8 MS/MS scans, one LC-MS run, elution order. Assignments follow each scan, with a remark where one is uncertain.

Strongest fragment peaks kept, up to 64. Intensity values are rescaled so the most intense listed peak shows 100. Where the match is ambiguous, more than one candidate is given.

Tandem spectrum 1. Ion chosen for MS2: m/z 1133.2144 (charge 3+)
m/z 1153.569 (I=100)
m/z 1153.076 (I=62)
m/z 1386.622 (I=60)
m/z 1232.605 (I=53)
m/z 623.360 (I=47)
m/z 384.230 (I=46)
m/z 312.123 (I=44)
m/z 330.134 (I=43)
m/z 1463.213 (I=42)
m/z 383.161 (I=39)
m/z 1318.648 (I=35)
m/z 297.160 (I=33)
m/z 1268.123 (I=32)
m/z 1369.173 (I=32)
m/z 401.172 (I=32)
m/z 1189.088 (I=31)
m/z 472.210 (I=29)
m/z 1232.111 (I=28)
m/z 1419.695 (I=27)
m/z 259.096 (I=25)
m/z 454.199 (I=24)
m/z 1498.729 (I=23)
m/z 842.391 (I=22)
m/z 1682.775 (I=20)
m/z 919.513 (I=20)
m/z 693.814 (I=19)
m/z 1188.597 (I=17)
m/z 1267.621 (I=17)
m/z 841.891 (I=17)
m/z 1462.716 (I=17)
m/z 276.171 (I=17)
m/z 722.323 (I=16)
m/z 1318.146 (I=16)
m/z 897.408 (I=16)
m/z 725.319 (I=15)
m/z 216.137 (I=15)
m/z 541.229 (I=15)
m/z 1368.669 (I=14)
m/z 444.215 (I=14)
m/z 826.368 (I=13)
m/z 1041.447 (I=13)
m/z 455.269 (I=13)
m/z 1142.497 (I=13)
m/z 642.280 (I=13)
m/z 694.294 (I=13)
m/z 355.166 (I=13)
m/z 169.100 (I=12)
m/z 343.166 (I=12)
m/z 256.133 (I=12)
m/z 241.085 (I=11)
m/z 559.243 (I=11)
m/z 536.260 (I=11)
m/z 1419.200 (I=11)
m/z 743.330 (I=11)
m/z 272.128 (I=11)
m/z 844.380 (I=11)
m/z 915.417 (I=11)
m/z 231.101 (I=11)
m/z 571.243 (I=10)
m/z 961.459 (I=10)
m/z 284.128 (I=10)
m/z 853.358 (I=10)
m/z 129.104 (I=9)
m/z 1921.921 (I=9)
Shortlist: {"EEAAASTTTASAPASKPAAPAQPFTSTMGEMETR isolated at M+2": "99%"}
Matched intensity: 83%
Bonds covered: 19 of 33
Protein's organism: Carnobacterium divergens
Assignments:
- 276.171: y2
- 536.260: y4
- 722.323: y6
- 853.358: y7
- 1041.447: y9
- 1142.497: y10
- 1386.622: y12
- 693.814: y12^2+
- 1682.775: y15
- 841.891: y15^2+
- 1921.921: y18
- 961.459: y18^2+
- 1153.076: y22^2+
- 1232.111: y24^2+
- 1267.621: y25^2+
- 1318.146: y26^2+
- 1368.669: y27^2+
- 1419.200: y28^2+
- 1462.716: y29^2+
- 259.096: b2
- 330.134: b3
- 401.172: b4
- 472.210: b5
- 559.243: b6
- 241.085: b2-H2O
- 312.123: b3-H2O
- 383.161: b4-H2O
- 454.199: b5-H2O
- 541.229: b6-H2O
- 642.280: b7-H2O
- 743.330: b8-H2O
- 844.380: b9-H2O
- 915.417: b10-H2O
- 231.101: a2
- 444.215: a5
- 169.100: int. AP
- 216.137: int. SK
- 256.133: int. SAP
- 272.128: int. EAA
- 297.160: int. PAQ
- 343.166: int. EAAA
- 384.230: int. PASK
- 842.391: y15^2+ iso1
- 1153.569: y22^2+ iso1
- 1232.605: y24^2+ iso1
- 1268.123: y25^2+ iso1
- 1318.648: y26^2+ iso1
- 1369.173: y27^2+ iso1
- 1419.695: y28^2+ iso1
- 1463.213: y29^2+ iso1

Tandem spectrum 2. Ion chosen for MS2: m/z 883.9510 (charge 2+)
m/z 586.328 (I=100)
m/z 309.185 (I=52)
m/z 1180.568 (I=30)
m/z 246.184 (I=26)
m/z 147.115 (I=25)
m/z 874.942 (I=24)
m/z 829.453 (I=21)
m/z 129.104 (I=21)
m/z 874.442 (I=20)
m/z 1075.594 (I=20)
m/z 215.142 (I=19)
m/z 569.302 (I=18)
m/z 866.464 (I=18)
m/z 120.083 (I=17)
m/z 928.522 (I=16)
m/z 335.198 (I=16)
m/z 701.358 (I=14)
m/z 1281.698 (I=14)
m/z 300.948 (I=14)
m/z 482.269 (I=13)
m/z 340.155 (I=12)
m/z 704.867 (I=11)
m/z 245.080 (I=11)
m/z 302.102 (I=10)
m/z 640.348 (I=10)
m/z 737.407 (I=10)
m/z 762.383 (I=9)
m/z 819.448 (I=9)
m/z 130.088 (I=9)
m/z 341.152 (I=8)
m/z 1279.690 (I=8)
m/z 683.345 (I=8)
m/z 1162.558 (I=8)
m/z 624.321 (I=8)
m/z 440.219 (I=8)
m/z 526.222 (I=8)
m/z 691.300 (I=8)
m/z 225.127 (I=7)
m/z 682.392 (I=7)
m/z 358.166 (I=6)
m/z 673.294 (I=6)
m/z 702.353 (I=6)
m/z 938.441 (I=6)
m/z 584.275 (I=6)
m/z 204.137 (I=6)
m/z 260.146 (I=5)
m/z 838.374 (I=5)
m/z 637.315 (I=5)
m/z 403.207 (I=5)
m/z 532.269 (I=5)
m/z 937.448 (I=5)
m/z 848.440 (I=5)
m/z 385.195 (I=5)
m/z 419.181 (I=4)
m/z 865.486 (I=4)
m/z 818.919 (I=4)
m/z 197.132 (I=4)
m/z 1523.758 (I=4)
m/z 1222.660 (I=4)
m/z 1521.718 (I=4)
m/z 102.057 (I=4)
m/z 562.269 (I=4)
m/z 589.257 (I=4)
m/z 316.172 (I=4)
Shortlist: {"ELDEGFFVKDPNEVK isolated at M+1": "99%"}
Matched intensity: 69%
Bonds covered: 12 of 14
Assignments:
- 147.115: y1
- 246.184: y2
- 586.328: y5
- 701.358: y6
- 829.453: y7
- 928.522: y8
- 1075.594: y9
- 1222.660: y10
- 1279.690: y11
- 640.348: y11^2+
- 704.867: y12^2+
- 1523.758: y13
- 762.383: y13^2+
- 818.919: y14^2+
- 358.166: b3
- 691.300: b6
- 838.374: b7
- 937.448: b8
- 1180.568: b10
- 129.104: y1-H2O
- 130.088: y1-NH3
- 569.302: y5-NH3
- 683.345: y6-H2O
- 225.127: b2-H2O
- 340.155: b3-H2O
- 526.222: b5-H2O
- 673.294: b6-H2O
- 1162.558: b10-H2O
- 102.057: a1
- 215.142: a2
- 874.442: p-H2O^2+
- 874.942: p-NH3^2+
- 245.080: int. DE
- 302.102: int. DEG
- 341.152: int. PNE
- 440.219: int. PNEV
- 120.083: Imm-F

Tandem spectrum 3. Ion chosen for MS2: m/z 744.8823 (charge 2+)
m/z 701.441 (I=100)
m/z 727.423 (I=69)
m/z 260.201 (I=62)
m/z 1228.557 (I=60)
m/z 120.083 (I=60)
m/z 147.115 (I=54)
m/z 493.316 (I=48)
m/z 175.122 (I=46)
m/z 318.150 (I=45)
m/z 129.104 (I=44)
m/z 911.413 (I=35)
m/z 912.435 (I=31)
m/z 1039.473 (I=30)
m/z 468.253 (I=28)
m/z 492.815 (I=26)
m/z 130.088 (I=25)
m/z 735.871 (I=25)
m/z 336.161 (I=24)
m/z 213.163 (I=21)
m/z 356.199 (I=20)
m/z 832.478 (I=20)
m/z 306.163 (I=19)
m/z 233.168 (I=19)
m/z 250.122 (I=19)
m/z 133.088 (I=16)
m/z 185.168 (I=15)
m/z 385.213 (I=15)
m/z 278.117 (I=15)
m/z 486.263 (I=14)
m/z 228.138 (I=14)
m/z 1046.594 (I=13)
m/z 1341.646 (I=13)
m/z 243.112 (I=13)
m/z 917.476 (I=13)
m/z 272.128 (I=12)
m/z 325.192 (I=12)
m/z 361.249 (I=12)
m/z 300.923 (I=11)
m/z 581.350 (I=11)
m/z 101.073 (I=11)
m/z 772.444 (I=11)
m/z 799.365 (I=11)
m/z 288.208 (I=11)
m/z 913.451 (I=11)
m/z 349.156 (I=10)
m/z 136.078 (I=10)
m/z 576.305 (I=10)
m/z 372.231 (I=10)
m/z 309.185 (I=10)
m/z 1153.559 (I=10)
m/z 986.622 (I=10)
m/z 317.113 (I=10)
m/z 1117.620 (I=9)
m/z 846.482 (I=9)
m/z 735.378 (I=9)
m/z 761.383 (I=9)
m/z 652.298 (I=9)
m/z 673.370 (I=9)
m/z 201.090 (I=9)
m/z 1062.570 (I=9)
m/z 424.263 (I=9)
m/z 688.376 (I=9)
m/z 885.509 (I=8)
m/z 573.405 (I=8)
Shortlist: {"RSFTC[Carbamidomethyl]FLSNDLK isolated at M+1": "85%"}
Matched intensity: 34%
Bonds covered: 5 of 11
Assignments:
- 147.115: y1
- 260.201: y2
- 576.305: y5
- 652.298: b5
- 799.365: b6
- 1228.557: b10
- 1341.646: b11
- 129.104: y1-H2O
- 130.088: y1-NH3
- 735.378: p-H2O^2+
- 735.871: p-NH3^2+
- 317.113: int. SND
- 318.150: int. SFT-H2O
- 336.161: int. SFT
- 120.083: Imm-F

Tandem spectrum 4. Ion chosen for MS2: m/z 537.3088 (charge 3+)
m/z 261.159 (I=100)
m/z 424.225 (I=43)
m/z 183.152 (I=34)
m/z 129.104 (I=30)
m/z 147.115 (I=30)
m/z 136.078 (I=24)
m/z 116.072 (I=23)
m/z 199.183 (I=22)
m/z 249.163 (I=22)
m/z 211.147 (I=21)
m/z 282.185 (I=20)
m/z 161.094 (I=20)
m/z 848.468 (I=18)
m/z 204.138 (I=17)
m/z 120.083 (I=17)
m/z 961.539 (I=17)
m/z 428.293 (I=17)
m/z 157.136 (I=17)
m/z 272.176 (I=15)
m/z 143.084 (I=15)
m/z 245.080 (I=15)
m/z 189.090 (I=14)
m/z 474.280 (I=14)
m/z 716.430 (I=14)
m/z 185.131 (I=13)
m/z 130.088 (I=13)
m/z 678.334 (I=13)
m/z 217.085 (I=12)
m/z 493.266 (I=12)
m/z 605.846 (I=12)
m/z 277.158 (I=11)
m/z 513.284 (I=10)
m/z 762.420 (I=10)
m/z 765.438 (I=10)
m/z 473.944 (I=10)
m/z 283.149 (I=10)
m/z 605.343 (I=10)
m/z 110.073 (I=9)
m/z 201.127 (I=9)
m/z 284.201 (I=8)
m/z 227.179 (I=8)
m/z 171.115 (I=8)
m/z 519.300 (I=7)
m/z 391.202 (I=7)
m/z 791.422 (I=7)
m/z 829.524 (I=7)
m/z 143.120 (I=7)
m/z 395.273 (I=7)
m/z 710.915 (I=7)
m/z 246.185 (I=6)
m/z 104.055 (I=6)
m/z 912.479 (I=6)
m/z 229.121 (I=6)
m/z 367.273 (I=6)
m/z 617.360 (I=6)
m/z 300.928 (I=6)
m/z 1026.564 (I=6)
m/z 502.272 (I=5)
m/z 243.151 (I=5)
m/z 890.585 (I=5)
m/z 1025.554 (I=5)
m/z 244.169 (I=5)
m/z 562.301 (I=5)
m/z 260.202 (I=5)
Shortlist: {"STPLAILM[Oxidation]AEHPALK isolated at M+2": "99%"}
Matched intensity: 25%
Bonds covered: 8 of 14
Protein's organism: Carnobacterium divergens
Assignments:
- 147.115: y1
- 260.202: y2
- 428.293: y4
- 765.438: y7
- 912.479: y8
- 1025.554: y9
- 513.284: y9^2+
- 605.343: y11^2+
- 473.944: y13^3+
- 189.090: b2
- 129.104: y1-H2O
- 130.088: y1-NH3
- 161.094: a2
- 104.055: Imm-M
- 110.073: Imm-H
- 474.280: y13^3+ iso1
- 605.846: y11^2+ iso1
- 1026.564: y9 iso1

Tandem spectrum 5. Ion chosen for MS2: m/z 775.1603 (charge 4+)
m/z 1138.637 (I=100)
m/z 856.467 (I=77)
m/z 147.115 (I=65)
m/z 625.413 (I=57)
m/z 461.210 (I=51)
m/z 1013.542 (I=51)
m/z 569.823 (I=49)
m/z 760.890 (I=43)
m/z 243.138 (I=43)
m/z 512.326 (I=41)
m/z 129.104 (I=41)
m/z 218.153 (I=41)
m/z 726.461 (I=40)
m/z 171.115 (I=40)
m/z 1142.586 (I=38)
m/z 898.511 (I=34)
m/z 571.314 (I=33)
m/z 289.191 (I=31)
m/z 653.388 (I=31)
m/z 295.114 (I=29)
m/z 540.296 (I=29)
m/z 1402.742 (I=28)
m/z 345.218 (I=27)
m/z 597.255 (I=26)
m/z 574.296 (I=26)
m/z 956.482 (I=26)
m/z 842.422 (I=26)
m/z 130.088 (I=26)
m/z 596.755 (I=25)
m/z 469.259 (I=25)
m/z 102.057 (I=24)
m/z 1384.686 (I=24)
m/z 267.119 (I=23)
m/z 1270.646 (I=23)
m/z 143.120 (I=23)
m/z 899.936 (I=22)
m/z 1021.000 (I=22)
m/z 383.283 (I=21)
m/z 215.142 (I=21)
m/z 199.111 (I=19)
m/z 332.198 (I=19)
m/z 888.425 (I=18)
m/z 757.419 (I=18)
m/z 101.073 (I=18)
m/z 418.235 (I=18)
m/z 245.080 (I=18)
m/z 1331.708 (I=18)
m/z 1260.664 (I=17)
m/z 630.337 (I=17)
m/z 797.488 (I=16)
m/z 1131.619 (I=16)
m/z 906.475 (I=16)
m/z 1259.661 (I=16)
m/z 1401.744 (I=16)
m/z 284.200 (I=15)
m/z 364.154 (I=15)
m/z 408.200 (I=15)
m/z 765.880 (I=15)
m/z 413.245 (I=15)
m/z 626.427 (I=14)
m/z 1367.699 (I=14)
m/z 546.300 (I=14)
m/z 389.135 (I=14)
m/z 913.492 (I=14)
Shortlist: {"RLLELTGDDEQNPTFDLPSSTILAHGQK isolated at M+2": "99%"}
Matched intensity: 63%
Bonds covered: 16 of 27
Assignments:
- 147.115: y1
- 332.198: y3
- 469.259: y4
- 540.296: y5
- 653.388: y6
- 1138.637: y11
- 569.823: y11^2+
- 757.419: y14^2+
- 856.467: y16^2+
- 571.314: y16^3+
- 913.492: y17^2+
- 383.283: b3
- 512.326: b4
- 625.413: b5
- 726.461: b6
- 898.511: b8
- 1013.542: b9
- 1142.586: b10
- 1270.646: b11
- 1384.686: b12
- 129.104: y1-H2O
- 130.088: y1-NH3
- 171.115: int. PT-CO
- 199.111: int. PT
- 215.142: int. LT
- 243.138: int. LE
- 245.080: int. DE
- 364.154: int. TFD
- 389.135: int. TGDD
- 461.210: int. PTFD
- 574.296: int. PTFDL
- 101.073: Imm-Q
- 102.057: Imm-E

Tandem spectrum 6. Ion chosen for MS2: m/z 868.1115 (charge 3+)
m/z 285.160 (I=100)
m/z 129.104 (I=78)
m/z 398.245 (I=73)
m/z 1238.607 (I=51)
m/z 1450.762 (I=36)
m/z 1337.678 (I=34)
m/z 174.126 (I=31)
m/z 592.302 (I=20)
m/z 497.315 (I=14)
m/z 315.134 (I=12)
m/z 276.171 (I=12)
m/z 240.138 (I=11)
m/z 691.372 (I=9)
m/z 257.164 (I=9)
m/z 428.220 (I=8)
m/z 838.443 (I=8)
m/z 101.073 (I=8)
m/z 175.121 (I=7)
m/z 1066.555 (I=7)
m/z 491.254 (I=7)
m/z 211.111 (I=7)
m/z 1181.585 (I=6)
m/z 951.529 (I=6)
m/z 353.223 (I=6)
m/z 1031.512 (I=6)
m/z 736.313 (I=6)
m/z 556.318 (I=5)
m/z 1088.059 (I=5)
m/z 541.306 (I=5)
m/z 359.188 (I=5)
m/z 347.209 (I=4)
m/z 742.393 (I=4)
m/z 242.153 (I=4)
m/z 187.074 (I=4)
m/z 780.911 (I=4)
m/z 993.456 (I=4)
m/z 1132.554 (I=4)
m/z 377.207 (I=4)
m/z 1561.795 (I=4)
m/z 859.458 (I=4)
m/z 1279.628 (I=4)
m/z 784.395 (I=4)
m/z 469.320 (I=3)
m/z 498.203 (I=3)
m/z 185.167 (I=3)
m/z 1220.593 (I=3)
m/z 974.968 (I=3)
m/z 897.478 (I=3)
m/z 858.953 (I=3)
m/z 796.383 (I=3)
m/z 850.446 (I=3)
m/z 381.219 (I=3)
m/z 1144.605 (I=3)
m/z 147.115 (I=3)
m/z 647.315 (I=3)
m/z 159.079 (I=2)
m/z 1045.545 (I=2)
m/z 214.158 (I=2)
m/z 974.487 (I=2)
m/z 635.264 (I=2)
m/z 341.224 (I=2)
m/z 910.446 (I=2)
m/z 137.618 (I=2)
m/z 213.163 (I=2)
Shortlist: {"DAQLLLEDIGGKENISAVTHC[Trioxidation]ATR": "40%"}
Assignments:
- 175.121: y1
- 276.171: y2
- 347.209: y3
- 498.203: y4
- 635.264: y5
- 736.313: y6
- 993.456: y9
- 1220.593: y11
- 796.383: y15^2+
- 910.446: y17^2+
- 974.968: y18^2+
- 1031.512: y19^2+
- 1088.059: y20^2+
- 1144.605: y21^2+
- 187.074: b2
- 315.134: b3
- 428.220: b4
- 541.306: b5
- 159.079: a2
- 101.073: Imm-Q

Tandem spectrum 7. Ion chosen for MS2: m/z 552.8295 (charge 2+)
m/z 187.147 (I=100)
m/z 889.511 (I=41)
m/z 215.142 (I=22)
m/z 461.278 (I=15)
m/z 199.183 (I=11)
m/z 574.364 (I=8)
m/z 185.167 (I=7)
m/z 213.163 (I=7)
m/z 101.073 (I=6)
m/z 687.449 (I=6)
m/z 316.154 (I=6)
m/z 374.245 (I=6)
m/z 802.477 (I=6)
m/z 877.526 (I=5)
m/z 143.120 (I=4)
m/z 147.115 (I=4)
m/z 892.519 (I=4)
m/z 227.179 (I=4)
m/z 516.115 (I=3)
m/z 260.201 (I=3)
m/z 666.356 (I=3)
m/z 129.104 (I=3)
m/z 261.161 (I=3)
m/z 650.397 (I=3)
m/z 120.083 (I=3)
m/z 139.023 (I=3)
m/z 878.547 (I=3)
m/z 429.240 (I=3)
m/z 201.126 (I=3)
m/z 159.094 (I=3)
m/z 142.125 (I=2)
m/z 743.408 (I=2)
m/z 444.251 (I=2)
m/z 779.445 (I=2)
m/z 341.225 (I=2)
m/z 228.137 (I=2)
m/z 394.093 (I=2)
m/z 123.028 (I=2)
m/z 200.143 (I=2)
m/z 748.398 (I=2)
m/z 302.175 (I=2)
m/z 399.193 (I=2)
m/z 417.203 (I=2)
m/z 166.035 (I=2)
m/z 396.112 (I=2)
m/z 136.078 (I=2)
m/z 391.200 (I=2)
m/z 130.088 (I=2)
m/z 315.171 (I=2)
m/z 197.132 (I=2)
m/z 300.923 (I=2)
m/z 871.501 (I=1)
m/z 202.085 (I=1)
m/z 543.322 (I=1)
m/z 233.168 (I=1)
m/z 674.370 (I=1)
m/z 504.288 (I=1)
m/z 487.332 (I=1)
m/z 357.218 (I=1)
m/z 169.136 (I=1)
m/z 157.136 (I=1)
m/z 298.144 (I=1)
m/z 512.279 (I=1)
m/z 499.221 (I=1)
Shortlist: {"TLSDLISNLK isolated at M+1": "99%"}
Matched intensity: 75%
Bonds covered: 8 of 9
Assignments:
- 147.115: y1
- 260.201: y2
- 374.245: y3
- 461.278: y4
- 574.364: y5
- 687.449: y6
- 802.477: y7
- 889.511: y8
- 215.142: b2
- 302.175: b3
- 417.203: b4
- 129.104: y1-H2O
- 130.088: y1-NH3
- 357.218: y3-NH3
- 444.251: y4-NH3
- 871.501: y8-H2O
- 197.132: b2-H2O
- 399.193: b4-H2O
- 512.279: b5-H2O
- 187.147: a2
- 543.322: p-H2O^2+
- 199.183: int. LI-CO
- 200.143: int. NL-CO
- 201.126: int. LS
- 202.085: int. SN
- 227.179: int. LI
- 228.137: int. NL
- 298.144: int. LSD-H2O
- 315.171: int. ISN
- 316.154: int. LSD
- 429.240: int. LSDL

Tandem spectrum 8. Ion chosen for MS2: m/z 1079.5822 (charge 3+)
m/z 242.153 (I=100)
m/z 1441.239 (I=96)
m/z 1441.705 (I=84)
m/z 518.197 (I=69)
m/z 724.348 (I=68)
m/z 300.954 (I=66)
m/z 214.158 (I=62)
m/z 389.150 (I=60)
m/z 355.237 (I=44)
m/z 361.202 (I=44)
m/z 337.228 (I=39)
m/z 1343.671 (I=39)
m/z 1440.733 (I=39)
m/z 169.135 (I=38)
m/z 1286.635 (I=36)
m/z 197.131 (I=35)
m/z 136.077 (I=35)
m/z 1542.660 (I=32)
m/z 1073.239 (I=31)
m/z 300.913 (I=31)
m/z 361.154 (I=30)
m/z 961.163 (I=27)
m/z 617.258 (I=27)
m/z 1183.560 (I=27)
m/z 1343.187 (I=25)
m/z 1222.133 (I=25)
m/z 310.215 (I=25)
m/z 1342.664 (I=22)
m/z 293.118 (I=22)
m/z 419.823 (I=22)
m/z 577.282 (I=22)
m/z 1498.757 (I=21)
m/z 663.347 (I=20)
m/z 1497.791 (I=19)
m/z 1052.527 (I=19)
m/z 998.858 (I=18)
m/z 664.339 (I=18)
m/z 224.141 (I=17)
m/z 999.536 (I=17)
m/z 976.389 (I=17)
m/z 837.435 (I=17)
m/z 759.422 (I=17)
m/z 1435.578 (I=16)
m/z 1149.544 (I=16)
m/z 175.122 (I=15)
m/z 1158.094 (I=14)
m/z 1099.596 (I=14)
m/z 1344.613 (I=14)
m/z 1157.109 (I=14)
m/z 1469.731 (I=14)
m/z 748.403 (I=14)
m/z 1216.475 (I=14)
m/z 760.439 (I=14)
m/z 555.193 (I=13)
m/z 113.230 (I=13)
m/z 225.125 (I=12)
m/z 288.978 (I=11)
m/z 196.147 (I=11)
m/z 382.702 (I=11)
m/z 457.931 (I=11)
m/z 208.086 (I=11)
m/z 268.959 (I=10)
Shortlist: {"QILPVLEEDSVLTLDLLGHGN[Deamidated]TTSQADLSR isolated at M+1": "30%", "QILPVLEEDSVLTLDLLGHGNTTSQADLSR isolated at M+2": "15%", "QILPVLEEDSVLTLDLLGHGNTTSQ[Deamidated]ADLSR isolated at M+1": "10%"}
The 1 Da shift has two readings: isotope or deamidation.
Assignments under the best match:
- 175.122: y1
- 1344.613: y13
- 1286.635: y24^2+
- 1343.187: y25^2+
- 1441.239: y27^2+
- 961.163: y27^3+
- 1497.791: y28^2+
- 998.858: y28^3+
- 242.153: b2
- 355.237: b3
- 224.141: b2-H2O
- 225.125: b2-NH3
- 337.228: b3-H2O
- 1222.133: b23-NH3^2+
- 214.158: a2
- 1073.239: p-H2O^3+
- 310.215: int. LPV

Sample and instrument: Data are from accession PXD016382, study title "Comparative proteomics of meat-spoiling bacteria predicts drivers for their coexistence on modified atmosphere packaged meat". Sample conditions: material: bacterial cells; medium: meat simulation medium; time: exponential growth phase. Proteins were proteolysed with trypsin. Run on Q Exactive HF-X, fragmented with HCD.